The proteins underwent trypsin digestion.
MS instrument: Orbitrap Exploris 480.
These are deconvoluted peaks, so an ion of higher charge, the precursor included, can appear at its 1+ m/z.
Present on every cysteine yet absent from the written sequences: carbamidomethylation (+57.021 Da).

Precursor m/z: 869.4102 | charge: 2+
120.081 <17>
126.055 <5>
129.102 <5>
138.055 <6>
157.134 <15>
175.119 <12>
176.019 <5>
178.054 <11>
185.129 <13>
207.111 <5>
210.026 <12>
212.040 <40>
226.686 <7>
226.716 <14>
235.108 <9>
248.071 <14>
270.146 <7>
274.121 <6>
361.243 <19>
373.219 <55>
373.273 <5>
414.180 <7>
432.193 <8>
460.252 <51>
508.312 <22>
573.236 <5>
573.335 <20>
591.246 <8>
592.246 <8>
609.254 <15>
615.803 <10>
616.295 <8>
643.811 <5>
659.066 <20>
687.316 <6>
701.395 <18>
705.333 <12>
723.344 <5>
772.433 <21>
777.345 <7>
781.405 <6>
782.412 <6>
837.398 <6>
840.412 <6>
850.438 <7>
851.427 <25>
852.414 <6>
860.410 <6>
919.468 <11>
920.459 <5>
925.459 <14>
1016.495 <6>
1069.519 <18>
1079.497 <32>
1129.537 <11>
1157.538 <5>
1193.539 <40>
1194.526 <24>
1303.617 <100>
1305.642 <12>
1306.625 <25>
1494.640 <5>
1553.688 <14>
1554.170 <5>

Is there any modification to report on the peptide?
Yes, record oxidation on M8.

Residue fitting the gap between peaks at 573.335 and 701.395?
Difference 128.060, in line with glutamine (Q) (residue mass 128.059).

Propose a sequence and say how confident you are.
#1 AISCLNCM[+15.9949]AQLSPTR 99%

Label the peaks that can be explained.
| m/z | ion |
|---|---|
| 175.119 | y1 |
| 373.219 | y3 |
| 460.252 | y4 |
| 573.335 | y5 |
| 701.395 | y6 |
| 772.433 | y7 |
| 919.468 | y8 |
| 1079.497 | y9 |
| 1193.539 | y10 |
| 1306.625 | y11 |
| 1553.688 | y13 |
| 777.345 | y13^2 |
| 185.129 | b2 |
| 432.193 | b4 |
| 1129.537 | y10-CH4SO |
| 414.180 | b4-H2O |
| 157.134 | a2 |
| 860.410 | precursor-H2O^2 |

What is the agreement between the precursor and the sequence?
The expected m/z is 869.4077, making the error +2.9 ppm.

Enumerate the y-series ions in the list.
y1, y3, y4, y5, y6, y7, y8, y9, y10, y11 and y13.